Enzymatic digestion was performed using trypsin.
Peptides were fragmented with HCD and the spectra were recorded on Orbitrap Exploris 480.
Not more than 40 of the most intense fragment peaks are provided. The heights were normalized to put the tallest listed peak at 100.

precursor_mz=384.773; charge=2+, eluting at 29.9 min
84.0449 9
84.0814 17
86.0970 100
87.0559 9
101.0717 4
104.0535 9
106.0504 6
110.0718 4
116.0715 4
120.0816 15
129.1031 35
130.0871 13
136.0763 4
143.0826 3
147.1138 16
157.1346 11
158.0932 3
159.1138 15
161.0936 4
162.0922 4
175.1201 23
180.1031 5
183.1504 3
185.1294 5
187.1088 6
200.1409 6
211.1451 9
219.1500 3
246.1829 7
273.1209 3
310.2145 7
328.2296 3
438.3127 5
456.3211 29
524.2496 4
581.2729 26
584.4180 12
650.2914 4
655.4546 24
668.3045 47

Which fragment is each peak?
y1 +K at 147.11, y2 +V at 246.18, y4 +PL at 456.32, y5 +K at 584.42, y6 +A at 655.45, y6^2+ at 328.23, b2 +IA at 185.13, y1-H2O at 129.10, y1-NH3 at 130.09, y4-H2O at 438.31, a2 at 157.13, internal PL-CO at 183.15, internal AK at 200.14, internal PL at 211.15, internal PLV at 310.21, imm K-NH3 at 84.08, imm L/I at 86.10

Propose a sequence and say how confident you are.
IAKPLVK
Confidence: 0.98
Alternatives: none close

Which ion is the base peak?
The signal at m/z 86.0970 is annotated imm L/I: the immonium ion of leucine or isoleucine.

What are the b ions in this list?
b2.